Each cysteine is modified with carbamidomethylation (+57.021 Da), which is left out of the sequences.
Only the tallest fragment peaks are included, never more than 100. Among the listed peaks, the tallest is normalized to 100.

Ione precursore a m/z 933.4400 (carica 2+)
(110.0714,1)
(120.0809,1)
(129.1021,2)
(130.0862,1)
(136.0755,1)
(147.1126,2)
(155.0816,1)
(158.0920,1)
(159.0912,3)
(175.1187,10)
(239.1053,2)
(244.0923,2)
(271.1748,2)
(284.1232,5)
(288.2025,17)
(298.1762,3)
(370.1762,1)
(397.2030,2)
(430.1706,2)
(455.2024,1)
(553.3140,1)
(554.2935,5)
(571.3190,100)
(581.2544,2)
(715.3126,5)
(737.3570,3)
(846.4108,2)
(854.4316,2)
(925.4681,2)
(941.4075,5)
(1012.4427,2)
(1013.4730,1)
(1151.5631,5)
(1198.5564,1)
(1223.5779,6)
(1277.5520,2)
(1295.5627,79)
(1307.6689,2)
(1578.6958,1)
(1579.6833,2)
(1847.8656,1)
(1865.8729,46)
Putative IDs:
1. [Formyl]-SQWERPEAPADPGEIR (0.90)
Formula: C80H120N24O28
Precursor mass error: -2.6 ppm
Share of listed intensity explained: 89%
Stretches of unproven order: S1-Q2, P6-E7, P9-D11, P12-E14
Interpreted peaks: 155.0816: PG internal, 158.0920: y1-NH3, 159.0912: imm(W), 175.1187: y1, 244.0923: b2, 271.1748: y2-NH3, 284.1232: PAD internal, 288.2025: y2, 430.1706: b3, 553.3140: y5-H2O, 554.2935: y5-NH3, 571.3190: y5, 581.2544: PEAPAD internal, 715.3126: b5, 854.4316: y8, 925.4681: y9, 941.4075: b7, 1012.4427: b8, 1151.5631: y11, 1277.5520: b11-H2O, 1295.5627: b11, 1307.6689: y12, 1865.8729: p

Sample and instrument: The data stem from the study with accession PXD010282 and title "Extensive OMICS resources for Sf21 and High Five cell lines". The study covers Spodoptera frugiperda and Trichoplusia ni. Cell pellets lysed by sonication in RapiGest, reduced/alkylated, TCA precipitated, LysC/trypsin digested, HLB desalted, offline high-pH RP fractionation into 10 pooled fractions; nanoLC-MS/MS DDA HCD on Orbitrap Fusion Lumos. Conditions of this sample: strain: Sf21; material: cells; extract: tryptic peptides, high pH reversed-phase prefractionated; method: MaxQuant Andromeda peak list, HCD FTMS. The protease used was trypsin. Where isotope peaks gave a fragment's charge, it was converted to its singly charged m/z.